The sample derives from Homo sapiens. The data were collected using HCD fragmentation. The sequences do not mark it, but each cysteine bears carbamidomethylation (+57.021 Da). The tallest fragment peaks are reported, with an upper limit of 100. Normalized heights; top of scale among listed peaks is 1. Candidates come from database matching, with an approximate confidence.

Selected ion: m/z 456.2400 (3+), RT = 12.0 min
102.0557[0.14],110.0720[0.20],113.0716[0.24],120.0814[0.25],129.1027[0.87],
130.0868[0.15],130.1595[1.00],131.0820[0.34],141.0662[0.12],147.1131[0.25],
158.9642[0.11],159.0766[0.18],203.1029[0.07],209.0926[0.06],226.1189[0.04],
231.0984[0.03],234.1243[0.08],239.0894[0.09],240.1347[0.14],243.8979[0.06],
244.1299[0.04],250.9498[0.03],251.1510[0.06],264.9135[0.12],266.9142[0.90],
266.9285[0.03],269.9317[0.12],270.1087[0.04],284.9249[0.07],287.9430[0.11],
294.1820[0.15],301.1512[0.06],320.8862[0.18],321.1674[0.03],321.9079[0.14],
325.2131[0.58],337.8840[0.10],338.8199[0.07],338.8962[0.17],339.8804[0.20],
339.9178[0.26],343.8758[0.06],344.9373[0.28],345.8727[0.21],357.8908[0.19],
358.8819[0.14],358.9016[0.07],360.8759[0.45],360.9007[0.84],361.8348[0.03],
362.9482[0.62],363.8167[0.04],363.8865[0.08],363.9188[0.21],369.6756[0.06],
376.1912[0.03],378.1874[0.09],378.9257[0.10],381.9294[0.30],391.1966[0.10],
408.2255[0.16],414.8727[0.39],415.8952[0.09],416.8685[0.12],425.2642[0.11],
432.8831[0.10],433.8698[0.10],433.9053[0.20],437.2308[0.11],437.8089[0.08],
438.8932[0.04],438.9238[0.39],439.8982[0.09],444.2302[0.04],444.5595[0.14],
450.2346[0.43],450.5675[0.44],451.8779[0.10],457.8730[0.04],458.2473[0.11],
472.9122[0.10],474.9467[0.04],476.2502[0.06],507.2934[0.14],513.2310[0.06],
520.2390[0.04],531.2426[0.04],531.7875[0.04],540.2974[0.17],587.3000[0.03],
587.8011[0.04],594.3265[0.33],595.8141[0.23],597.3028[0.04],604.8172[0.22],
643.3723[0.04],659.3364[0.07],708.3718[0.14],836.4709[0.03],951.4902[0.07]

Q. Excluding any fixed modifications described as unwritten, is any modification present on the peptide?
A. No.

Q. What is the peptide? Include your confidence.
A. GTEKDKNSVNFK [99%]

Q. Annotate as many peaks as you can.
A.
* 147.1131 = y1
* 294.1820 = y2
* 408.2255 = y3
* 507.2934 = y4
* 594.3265 = y5
* 708.3718 = y6
* 836.4709 = y7
* 951.4902 = y8
* 476.2502 = y8^2
* 540.2974 = y9^2
* 604.8172 = y10^2
* 437.2308 = y11^3
* 159.0766 = b2
* 531.2426 = b5
* 659.3364 = b6
* 129.1027 = y1-H2O
* 130.0868 = y1-NH3
* 391.1966 = y3-NH3
* 531.7875 = y9-NH3^2
* 595.8141 = y10-H2O^2
* 141.0662 = b2-H2O
* 270.1087 = b3-H2O
* 513.2310 = b5-H2O
* 321.1674 = b6-H2O^2
* 378.1874 = b7-H2O^2
* 131.0820 = a2
* 450.2346 = p-H2O^3
* 450.5675 = p-NH3^3
* 301.1512 = NSV internal
* 102.0557 = imm(E)
* 120.0814 = imm(F)